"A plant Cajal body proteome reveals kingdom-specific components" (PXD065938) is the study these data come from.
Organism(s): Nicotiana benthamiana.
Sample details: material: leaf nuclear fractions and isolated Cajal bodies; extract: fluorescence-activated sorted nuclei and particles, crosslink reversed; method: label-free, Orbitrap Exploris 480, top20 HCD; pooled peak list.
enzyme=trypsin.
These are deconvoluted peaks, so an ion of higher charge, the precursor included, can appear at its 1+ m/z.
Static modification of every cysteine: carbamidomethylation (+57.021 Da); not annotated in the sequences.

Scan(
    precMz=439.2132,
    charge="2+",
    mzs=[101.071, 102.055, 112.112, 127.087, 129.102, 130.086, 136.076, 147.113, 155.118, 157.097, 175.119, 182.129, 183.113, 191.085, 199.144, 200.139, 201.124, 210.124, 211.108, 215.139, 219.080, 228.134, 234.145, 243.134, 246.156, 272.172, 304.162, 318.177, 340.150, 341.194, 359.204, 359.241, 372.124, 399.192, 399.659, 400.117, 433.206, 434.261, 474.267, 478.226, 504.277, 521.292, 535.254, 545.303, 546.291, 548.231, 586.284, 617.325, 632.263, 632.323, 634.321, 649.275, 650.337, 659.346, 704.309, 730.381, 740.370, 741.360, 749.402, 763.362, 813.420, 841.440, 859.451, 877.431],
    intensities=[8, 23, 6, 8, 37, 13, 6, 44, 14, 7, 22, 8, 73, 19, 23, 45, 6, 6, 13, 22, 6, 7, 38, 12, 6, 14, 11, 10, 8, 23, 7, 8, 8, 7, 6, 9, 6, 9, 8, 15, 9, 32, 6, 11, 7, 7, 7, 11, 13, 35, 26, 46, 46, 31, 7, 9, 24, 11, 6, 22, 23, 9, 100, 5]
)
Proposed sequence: M[+15.9949]ANADIAR - 45%; or M[+15.9949]ANADLAR - 45%
Mass alone cannot separate the I and L versions.
Observed mass: 876.412 Da
Fragment ions under the best match:
| m/z | ion |
|---|---|
| 175.119 | y1 |
| 191.085 | a2 |
| 219.080 | b2 |
| 246.156 | y2 |
| 359.241 | y3 |
| 474.267 | y4 |
| 545.303 | y5 |
| 659.346 | y6 |
| 730.381 | y7 |